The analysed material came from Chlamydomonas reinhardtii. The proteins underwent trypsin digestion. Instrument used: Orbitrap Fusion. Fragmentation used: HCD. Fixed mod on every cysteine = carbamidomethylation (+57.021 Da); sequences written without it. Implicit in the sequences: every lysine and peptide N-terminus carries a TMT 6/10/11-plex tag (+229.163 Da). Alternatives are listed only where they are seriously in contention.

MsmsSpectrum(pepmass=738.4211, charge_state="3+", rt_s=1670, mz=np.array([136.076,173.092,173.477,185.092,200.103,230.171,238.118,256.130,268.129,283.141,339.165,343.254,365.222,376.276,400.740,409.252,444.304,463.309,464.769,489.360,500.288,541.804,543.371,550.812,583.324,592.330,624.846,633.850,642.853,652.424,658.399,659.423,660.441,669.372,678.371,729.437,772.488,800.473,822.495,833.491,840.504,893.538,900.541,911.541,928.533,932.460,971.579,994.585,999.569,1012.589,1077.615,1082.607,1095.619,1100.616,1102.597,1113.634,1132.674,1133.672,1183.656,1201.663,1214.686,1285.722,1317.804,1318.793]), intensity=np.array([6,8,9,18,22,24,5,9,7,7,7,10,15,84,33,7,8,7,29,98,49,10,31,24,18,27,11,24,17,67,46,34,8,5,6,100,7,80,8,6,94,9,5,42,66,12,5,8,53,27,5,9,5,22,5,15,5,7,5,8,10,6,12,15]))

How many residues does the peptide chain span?
17 residues in total.

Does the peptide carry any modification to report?
Yes: deamidation on N4.

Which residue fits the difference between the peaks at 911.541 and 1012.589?
Here the gap is 101.048, a match for threonine (T) with its residue mass of 101.048.

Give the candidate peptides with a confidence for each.
LTVN[Deamidated]AAQATTTATSYLK
How sure: near certain, 99%

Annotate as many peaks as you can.
y1 (376.276), y2 (489.360), y3 (652.424), y5 (840.504), y6 (911.541), y7 (1012.589), y8 (1113.634), y9 (1214.686), y10 (1285.722), b1 (343.254), b2 (444.304), b3 (543.371), b4 (658.399), b5 (729.437), b6 (800.473), b7 (928.533), b8 (999.569), b9 (1100.616), b10 (1201.663), y5-H2O (822.495), y6-H2O (893.538), y7-H2O (994.585), y8-H2O (1095.619), b9-H2O (1082.607), b10-H2O (1183.656), a7 (900.541), a8 (971.579), internal AT (173.092), internal AQ (200.103), immonium Y (136.076), whole tag (230.171)

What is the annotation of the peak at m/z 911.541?
m/z 911.541, ion y6, the last 6 residues (ATSYLK), charge 1+.